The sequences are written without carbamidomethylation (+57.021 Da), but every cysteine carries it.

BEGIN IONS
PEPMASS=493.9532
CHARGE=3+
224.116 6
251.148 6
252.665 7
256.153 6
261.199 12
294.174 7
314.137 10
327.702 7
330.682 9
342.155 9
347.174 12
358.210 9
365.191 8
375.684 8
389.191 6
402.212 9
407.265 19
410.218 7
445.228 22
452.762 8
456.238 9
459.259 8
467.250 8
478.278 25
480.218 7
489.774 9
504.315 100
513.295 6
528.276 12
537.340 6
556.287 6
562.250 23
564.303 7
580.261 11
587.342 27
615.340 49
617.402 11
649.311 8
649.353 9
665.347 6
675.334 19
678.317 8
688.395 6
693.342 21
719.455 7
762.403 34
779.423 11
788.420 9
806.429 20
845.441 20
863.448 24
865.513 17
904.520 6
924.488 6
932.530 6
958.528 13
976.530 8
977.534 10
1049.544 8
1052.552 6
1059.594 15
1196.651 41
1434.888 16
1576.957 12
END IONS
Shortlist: {"GLLHGHFTLPFLK": 0.99}
Molecular formula: C73H110N18O15
Precursor mass error: -1.4 ppm
Intensity explained: 53%
Protein match: Elongator complex protein 1 (Elp1, Q7TT37)
Taxon: Mus musculus
Observed mass: 1478.838 Da
Residues whose order the peaks leave open: G1-L3, F11-K13
Explained peaks: y4 504.315; b6 615.340; y10 1196.651; b7 762.403; a6 587.342; b5 478.278; b8 863.448; int. LHGH 445.228; b8-H2O 845.441; y3 407.265; y7 865.513; y9 1059.594; b9-H2O 958.528; y5 617.402; int. LPF 358.210; int. GHF 342.155; int. FTLP 459.259; b9 976.530; y4 2+ 252.665; int. LH 251.148

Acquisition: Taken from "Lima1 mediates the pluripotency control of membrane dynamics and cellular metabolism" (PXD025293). The biological source of the sample is Mus musculus. The sample: treatment: proximity-dependent biotinylation of Lima1 interactors; extract: anti-biotin antibody enrichment of biotinylated peptides. Enzyme used for proteolysis: trypsin. Analysis was carried out on timsTOF Pro. The peak lists were processed by MaxQuant, which moves fragments of known charge to their 1+ m/z.